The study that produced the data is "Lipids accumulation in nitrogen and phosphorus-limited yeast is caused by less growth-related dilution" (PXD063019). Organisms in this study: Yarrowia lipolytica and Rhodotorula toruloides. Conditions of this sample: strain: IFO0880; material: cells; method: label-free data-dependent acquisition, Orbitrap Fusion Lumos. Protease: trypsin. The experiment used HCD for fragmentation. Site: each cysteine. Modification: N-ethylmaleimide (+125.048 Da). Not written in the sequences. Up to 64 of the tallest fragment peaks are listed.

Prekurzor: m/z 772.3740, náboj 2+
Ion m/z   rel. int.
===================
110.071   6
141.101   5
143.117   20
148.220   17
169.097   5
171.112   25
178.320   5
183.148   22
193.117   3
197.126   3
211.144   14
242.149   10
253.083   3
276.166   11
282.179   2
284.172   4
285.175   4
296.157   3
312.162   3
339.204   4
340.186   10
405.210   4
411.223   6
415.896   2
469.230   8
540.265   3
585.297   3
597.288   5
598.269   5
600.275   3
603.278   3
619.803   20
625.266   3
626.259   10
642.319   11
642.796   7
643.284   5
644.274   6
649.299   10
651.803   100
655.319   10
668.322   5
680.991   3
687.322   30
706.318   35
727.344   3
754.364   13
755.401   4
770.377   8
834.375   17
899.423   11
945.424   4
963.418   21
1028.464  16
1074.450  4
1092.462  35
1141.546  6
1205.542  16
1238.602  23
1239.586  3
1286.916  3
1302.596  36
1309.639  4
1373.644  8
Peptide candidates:
  AVAPLEEQGPM[+15.9949]ETR (confidence 99%)
Share of listed intensity explained: 84%
Cleavages seen: 10 of 13
Observed mass: 1542.733 Da
Order not shown by the fragments: A1-V2, P10-M11, T13-R14
Fragment assignments: y2 276.17, y3 405.21, y5 649.30, y6 706.32, y7 834.38, y8 963.42, y9 1092.46, y10 1205.54, y10^2 603.28, y11 1302.60, y11^2 651.80, y12 1373.64, y12^2 687.32, b2 171.11, b3 242.15, b4 339.20, y5-CH4SO 585.30, y6-CH4SO 642.32, y7-CH4SO 770.38, y8-CH4SO 899.42, y8-H2O 945.42, y9-CH4SO 1028.46, y9-H2O 1074.45, y10-CH4SO 1141.55, y11-CH4SO 1238.60, y11-CH4SO^2 619.80, y11-H2O^2 642.80, y11-NH3^2 643.28, y12-CH4SO 1309.64, y12-CH4SO^2 655.32, a2 143.12, int AP-CO 141.10, int AP 169.10, int PL-CO 183.15, int PL 211.14, int APL 282.18, int PLE 340.19, int APLE 411.22, int PLEE 469.23, int PLEEQ 597.29